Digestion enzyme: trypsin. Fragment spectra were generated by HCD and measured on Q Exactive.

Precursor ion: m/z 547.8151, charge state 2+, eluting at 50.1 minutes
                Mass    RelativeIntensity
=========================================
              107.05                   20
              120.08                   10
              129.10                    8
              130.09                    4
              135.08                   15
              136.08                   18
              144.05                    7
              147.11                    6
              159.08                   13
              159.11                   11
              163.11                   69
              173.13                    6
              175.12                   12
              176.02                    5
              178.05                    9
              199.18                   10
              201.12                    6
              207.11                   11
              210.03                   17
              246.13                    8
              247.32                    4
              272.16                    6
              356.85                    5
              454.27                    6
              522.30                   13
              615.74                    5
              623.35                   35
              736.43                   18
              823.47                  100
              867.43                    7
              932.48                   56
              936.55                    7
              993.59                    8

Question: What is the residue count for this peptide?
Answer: Length: 10 residues.

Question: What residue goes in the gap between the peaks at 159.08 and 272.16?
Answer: gap=113.08; residue=leucine or isoleucine (L/I); residue mass=113.08

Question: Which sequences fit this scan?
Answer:
  TGISLTFVTR 0.99

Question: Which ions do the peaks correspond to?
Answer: 120.08: Imm-F, 159.08: b2+, 173.13: internal IS-CO, 175.12: y1+, 201.12: internal IS, 272.16: b3+, 454.27: b5-H2O+, 522.30: y4+, 623.35: y5+, 736.43: y6+, 823.47: y7+, 936.55: y8+, 993.59: y9+

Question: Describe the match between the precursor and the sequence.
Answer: Since the calculated m/z is 547.8139, the error works out to +2.3 ppm.